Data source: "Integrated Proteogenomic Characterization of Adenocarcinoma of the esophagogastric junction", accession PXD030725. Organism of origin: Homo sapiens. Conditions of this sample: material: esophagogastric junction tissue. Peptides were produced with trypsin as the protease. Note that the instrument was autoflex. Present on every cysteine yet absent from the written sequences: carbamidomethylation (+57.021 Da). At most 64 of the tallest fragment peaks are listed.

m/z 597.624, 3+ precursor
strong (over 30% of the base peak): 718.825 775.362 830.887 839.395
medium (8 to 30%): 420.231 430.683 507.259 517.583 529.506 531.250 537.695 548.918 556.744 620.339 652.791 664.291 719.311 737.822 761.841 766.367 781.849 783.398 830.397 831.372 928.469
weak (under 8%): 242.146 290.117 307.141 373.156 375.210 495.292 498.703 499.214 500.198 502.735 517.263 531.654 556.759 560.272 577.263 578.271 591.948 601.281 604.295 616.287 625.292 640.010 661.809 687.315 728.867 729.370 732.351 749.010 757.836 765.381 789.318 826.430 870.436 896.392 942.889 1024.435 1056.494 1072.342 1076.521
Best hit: IQLDQHEGSYLSICK, probability 0.99
Modifications: only the fixed ones
Formula: C77H123N21O26S
Backbone bonds with an ion: 10 of 14
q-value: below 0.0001
Organism: Homo sapiens
Neutral mass: 1789.850 Da
Specificity: one end was not made by the enzyme
Order taken from the database: D4-H6, E7-G8, C14-K15
Peak labels: 307.141 = y2; 420.231 = y3; 507.259 = y4; 620.339 = y5; 783.398 = y6; 870.436 = y7; 1056.494 = y9; 718.825 = y12(2+); 775.362 = y13(2+); 839.395 = y14(2+); 242.146 = b2; 290.117 = y2-NH3; 765.381 = y6-H2O; 766.367 = y6-NH3; 652.791 = y11-NH3(2+); 830.397 = y14-H2O(2+); 830.887 = y14-NH3(2+); 577.263 = b10-H2O(2+); 591.948 = p-NH3(3+)